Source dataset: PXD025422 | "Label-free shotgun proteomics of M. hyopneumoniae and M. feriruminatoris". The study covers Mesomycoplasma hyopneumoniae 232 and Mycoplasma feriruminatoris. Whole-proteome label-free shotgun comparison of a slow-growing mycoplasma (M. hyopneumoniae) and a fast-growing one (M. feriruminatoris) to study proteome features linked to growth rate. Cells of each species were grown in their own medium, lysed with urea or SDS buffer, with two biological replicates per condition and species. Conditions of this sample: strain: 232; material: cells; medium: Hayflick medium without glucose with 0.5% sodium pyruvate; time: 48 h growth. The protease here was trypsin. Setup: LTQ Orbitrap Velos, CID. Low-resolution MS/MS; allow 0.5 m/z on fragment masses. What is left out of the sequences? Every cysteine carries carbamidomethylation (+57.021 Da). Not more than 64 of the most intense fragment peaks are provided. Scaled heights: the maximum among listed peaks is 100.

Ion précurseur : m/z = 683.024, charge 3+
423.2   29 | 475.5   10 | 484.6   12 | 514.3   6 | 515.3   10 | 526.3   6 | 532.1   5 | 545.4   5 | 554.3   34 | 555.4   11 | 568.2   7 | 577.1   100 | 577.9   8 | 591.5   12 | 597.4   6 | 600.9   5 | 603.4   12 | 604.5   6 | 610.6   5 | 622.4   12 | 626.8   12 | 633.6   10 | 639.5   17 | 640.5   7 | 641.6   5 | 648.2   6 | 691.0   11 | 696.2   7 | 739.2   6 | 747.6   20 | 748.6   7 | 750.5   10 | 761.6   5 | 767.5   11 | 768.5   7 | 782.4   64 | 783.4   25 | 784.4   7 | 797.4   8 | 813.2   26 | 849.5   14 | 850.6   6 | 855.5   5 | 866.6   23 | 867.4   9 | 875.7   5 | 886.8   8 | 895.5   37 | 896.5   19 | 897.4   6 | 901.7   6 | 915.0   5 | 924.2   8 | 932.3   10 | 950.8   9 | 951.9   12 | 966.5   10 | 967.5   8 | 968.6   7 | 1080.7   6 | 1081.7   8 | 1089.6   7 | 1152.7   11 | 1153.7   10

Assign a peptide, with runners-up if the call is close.
IALNNIGAVTNALDLMM(+15.99)EK, probability 0.95

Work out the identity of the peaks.
y(3)	423.2
b(10)-H2O^2+	475.5
b(10)^2+	484.6
b(5)	526.3
y(4)	554.3
y(4) M+1	555.4
b(12)^2+	577.1
y(10)^2+	591.5
b(6)-NH3	622.4
b(13)^2+	633.6
b(6)	639.5
b(6) M+1	640.5
b(14)^2+	691.0
b(15)^2+	747.6
b(8)-NH3	750.5
y(14)^2+	761.6
b(8)	767.5
b(8) M+1	768.5
y(6)	782.4
y(6) M+1	783.4
b(16)^2+	813.2
b(9)-NH3	849.5
b(9)-NH3 M+1	850.6
b(9)	866.6
b(9) M+1	867.4
y(16)^2+	875.7
y(7)	895.5
y(7) M+1	896.5
y(17)^2+	932.3
y(8)	966.5
y(9)	1080.7
b(11)	1081.7
b(12)	1152.7

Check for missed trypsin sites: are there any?
Missed cleavages: none.